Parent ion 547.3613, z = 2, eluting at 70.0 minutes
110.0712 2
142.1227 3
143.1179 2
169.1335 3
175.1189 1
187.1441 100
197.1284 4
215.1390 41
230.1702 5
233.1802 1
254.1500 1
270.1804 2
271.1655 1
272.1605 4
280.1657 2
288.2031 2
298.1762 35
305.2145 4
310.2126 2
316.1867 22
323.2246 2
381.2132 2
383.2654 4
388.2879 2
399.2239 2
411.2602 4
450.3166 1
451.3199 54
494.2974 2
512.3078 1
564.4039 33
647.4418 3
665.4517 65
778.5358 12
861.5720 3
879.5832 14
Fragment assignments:
ion	m/z
y1	451.3199
y2	564.4039
y3	665.4517
y4	778.5358
y5	879.5832
b2	215.1390
b3	316.1867
y3-H2O	647.4418
y5-H2O	861.5720
b2-H2O	197.1284
b3-H2O	298.1762
b4-H2O	411.2602
b5-H2O	512.3078
a2	187.1441
tag ion	305.2145
ID: TITITLK(tmtpro)
Probability: 0.99
Competing matches: none close
Formula: C44[13C]7H93N9[15N]2O14 | Monoisotopic mass: 1092.7079 Da | Cleavages seen: 5 of 6 | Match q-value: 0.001 | Organism: Rattus norvegicus | Measured neutral mass: 1092.708 Da | Order not shown by the fragments: T1-I2

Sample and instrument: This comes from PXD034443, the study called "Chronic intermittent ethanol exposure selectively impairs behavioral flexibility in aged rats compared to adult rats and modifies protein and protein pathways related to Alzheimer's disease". The sample comes from Rattus norvegicus. The sample: material: hippocampus; time: young adult (8 weeks old at start); tmt mix: ethanol gavage and water gavage rats; fraction: 7. Protein digestion was performed with trypsin. The mass spectrometer was Q Exactive HF.